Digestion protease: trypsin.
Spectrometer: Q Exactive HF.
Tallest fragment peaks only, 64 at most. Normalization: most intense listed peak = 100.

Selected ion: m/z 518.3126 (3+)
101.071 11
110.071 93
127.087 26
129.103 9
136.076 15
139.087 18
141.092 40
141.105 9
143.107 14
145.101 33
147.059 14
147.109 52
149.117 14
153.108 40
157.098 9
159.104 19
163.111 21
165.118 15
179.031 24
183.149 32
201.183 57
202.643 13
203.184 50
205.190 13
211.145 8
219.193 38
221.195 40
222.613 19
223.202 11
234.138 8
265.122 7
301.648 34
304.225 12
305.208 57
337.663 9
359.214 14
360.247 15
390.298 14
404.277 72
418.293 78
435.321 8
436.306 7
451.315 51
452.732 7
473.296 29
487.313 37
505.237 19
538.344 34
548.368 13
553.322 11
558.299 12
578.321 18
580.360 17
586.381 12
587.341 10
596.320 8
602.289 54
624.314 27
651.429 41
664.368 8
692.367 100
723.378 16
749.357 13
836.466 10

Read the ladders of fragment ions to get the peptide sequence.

In neutral form, the 3+ precursor at m/z 518.3126 has a mass of 1551.916 Da.

y ladder, starting at 19.018 for water plus a proton, read from the C-terminus:
y1 451.315: +432.297 = K(+304.21)
y2 538.344: +87.029 = S
y3 651.429: +113.085 = L/I
The gap from the last y ion to the whole peptide (MH+) is 901.49, which corresponds to a stretch of undetermined residues

b series (read from the N-terminus; start 1.007, a proton):
b1 404.277: +403.270 = V with the terminal +304.21
b(n) 578.321: +174.044 = a stretch of undetermined residues
b(n) 692.367: +114.046 = N

Joining the ladders at b 692.367 and y 651.429: 210.13 = a gap that could be L/I + P

Combined: [+304.2054]-V<gap 174.044>N<gap 210.13>LSK[+304.2054]. These steps give only the mass of each gap. L = Leu or Ile.

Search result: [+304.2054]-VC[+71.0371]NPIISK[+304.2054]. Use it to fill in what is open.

174.044 = C[+71.0371] (calculated 174.046)
210.13 = PI (calculated 210.137)
The peptide's calculated mass is 1551.927 Da.

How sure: very likely
What each peak is:
| m/z | ion |
|---|---|
| 692.367 | b3 |
| 404.277 | b1 |
| 305.208 | whole tag |
| 451.315 | y1 |
| 651.429 | y3 |
| 538.344 | y2 |
| 578.321 | b2 |
| 664.368 | a3 |